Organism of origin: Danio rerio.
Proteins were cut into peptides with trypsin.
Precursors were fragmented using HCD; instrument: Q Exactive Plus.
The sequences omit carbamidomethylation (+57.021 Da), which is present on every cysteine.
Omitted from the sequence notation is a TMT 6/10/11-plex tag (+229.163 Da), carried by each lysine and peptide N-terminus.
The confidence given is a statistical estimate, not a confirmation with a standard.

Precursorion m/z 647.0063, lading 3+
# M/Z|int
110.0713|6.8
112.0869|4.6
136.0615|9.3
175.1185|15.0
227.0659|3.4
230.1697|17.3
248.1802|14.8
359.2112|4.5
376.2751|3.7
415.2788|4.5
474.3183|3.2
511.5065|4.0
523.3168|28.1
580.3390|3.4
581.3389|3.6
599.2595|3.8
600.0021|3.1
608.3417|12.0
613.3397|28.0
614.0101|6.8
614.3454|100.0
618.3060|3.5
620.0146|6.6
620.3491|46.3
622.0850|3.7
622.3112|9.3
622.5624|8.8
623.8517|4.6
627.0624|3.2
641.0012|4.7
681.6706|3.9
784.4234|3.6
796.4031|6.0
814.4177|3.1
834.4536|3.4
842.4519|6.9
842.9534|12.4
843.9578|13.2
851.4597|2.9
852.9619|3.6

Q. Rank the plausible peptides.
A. ELKTDNS[+79.9663]PNQVR (99%)

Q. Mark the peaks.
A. 175.1185 [y1], 613.3397 [y5], 359.2112 [b1], 415.2788 [b3++], 523.3168 [b5++], 580.3390 [b6++], 796.4031 [y7-H3PO4], 784.4234 [b10-H3PO4++], 614.3454 [parent-H3PO4+++], 641.0012 [parent-H2O+++], 112.0869 [imm. R-NH3], 230.1697 [whole tag]

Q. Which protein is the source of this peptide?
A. Polypyrimidine tract-binding protein 1 (ptbp1a, Q503D3), residues 150 to 161 (shared; other genes: 1).

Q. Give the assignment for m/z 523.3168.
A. It is b5++ at m/z 523.3168: the first 5 residues (ELKTD), charge 2+.